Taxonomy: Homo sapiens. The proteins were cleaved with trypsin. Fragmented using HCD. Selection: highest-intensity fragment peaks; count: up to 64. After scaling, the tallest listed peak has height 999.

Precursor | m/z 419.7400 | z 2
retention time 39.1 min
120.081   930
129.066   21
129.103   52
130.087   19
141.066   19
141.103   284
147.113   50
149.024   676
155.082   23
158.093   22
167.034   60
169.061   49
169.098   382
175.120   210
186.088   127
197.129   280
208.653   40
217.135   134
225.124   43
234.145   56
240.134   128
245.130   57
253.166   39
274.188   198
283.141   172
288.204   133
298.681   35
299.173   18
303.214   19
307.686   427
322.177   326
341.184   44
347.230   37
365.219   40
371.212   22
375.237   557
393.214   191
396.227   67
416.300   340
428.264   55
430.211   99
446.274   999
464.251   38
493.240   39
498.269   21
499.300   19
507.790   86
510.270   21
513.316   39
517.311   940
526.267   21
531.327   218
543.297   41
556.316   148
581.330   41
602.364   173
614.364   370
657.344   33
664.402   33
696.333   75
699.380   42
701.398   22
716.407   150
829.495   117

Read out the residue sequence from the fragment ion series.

The precursor at m/z 419.7400 with charge 2+ has a neutral mass of 837.465 Da.

y series from the C-terminal end, starting value H2O + H+ (19.018):
y1 175.120: +156.102 = R
y2 274.188: +99.068 = V
y3 375.237: +101.049 = T
y4 446.274: +71.037 = A
y5 517.311: +71.037 = A
y6 614.364: +97.053 = P
Step from the final y ion to the whole peptide (MH+): 224.11 = a gap that fits H + S (order open)

For the b series, read from the N-terminus and start from a proton (1.007):
b 225.124: +224.117 = a stretch of undetermined residues
b 322.177: +97.053 = P
b 393.214: +71.037 = A
b 464.251: +71.037 = A
Remaining mass between the last b ion and MH+ - H2O: 356.21 = a stretch of undetermined residues

Combined: (224.117 Da)PAATVR. These steps give only the mass of each gap.

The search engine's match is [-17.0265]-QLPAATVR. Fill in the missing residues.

224.117 = [-17.0265]-QL (calculated 224.116)
Total: 837.471 Da calculated, 837.465 Da from the precursor.

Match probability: 90%
Annotated peaks: internal PA-28 = 141.103; y1-17 = 158.093; internal PA = 169.098; y1 = 175.120; a2 = 197.129; b2 = 225.124; internal PAA = 240.134; y2 = 274.188; y6-18(2+) = 298.681; y6-17(2+) = 299.173; y6(2+) = 307.686; b3 = 322.177; internal PAAT = 341.184; a4 = 365.219; y3 = 375.237; b4 = 393.214; y4-18 = 428.264; y4 = 446.274; b5 = 464.251; y5-18 = 499.300; y5 = 517.311; y6 = 614.364